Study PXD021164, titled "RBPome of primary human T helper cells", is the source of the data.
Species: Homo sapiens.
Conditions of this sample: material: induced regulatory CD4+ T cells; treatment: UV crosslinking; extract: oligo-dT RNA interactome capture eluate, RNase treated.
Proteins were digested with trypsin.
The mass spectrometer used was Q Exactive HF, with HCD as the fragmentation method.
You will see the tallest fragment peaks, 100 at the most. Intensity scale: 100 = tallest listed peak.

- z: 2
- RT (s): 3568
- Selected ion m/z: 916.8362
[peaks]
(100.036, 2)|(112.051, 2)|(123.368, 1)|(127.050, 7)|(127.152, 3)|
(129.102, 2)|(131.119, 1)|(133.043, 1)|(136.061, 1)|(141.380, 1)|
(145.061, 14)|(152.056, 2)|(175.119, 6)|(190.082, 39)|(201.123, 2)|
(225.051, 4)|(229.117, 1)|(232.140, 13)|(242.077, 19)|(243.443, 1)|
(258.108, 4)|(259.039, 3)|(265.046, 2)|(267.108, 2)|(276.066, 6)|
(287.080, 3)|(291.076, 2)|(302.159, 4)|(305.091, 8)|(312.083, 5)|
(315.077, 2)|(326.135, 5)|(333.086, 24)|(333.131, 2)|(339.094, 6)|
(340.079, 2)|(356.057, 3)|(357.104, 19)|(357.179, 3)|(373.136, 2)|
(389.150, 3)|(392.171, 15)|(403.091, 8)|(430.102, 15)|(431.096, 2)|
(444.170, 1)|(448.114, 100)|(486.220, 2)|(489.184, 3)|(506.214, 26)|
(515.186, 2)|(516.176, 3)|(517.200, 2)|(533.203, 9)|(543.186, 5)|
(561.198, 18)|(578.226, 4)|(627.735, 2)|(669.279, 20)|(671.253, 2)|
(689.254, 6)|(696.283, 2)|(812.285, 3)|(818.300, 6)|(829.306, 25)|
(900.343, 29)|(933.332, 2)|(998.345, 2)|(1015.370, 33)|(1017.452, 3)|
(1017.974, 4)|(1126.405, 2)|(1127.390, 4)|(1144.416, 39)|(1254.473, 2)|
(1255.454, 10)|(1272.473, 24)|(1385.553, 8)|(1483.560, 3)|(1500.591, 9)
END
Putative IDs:
  [Carbamidomethyl]-DC[Carbamidomethyl]DLQEDAC[Carbamidomethyl]YNC[Carbamidomethyl]GR [toss-up]
  D[Carbamidomethyl]C[Carbamidomethyl]DLQEDAC[Carbamidomethyl]YNC[Carbamidomethyl]GR [long shot]
The site of the modification is ambiguous.
Protein match: CCHC-type zinc finger nucleic acid binding protein (CNBP, P62633)
Species: Homo sapiens
Measured neutral mass: 1831.658 Da
Marked peaks under the best match:
133.043 imm C(cam)
145.061 a1
175.119 y1
201.123 internal-DL-CO
229.117 internal-DL
232.140 y2
258.108 internal-QE
276.066 internal-C[Carbamidomethyl]D
305.091 a2
315.077 b2-H2O
333.086 b2
357.179 internal-DLQ
373.136 internal-QED
389.150 internal-C[Carbamidomethyl]DL
392.171 y3
430.102 b3-H2O
444.170 internal-QEDA
448.114 b3
486.220 internal-DLQE
489.184 y4-NH3
506.214 y4
533.203 a4
543.186 b4-H2O
561.198 b4
627.735 y10-H2O 2+
669.279 y5
671.253 b5-H2O
689.254 b5
812.285 y6-NH3
818.300 b6
829.306 y6
900.343 y7
933.332 b7
998.345 y8-NH3
1015.370 y8
1126.405 y9-H2O
1127.390 y9-NH3
1144.416 y9
1254.473 y10-H2O
1255.454 y10-NH3
1272.473 y10
1385.553 y11
1483.560 y12-NH3
1500.591 y12